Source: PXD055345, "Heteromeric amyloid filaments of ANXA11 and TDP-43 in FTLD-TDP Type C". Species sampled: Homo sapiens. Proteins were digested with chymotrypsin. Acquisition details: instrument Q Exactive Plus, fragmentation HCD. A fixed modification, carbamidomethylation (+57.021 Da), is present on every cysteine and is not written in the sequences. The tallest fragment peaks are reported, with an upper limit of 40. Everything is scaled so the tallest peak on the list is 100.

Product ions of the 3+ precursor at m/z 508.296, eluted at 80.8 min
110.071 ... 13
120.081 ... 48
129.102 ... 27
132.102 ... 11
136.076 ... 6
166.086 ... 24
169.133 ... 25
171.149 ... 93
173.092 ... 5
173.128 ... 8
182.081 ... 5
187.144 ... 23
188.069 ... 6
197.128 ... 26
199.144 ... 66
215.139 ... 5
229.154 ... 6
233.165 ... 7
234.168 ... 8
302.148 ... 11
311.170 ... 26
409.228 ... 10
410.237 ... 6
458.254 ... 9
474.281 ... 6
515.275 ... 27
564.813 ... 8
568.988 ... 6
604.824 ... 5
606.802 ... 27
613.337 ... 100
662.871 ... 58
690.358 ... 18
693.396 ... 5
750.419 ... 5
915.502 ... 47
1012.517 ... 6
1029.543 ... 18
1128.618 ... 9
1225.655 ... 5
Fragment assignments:
y3 +RLW: 474.28
y5 +TD: 690.36
y7 +PK: 915.50
y7 2+: 458.25
y8 +N: 1029.54
y8 2+: 515.28
y9 +V: 1128.62
y9 2+: 564.81
y10 +P: 1225.66
y10 2+: 613.34
y10 3+: 409.23
y11 2+ +V: 662.87
b2 +VV: 199.14
y8-NH3: 1012.52
y10-NH3 2+: 604.82
a2: 171.15
internal VP-CO: 169.13
internal VP: 197.13
internal PVN: 311.17
internal VPVN: 410.24
Suggested sequence: VVVPVNPKTDRLW - near certain, 99%
Modified residues: none
Formula: C71H115N19O18
Calculated monoisotopic mass: 1521.8667 Da
Share of listed intensity explained: 69%
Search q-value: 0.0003
Protein: ATP-dependent RNA helicase DDX1 (DDX1, Q92499)
Protein positions: 444-456
Peptide ends: one end was not made by the enzyme
Order not shown by the fragments: P7-K8, T9-D10, R11-W13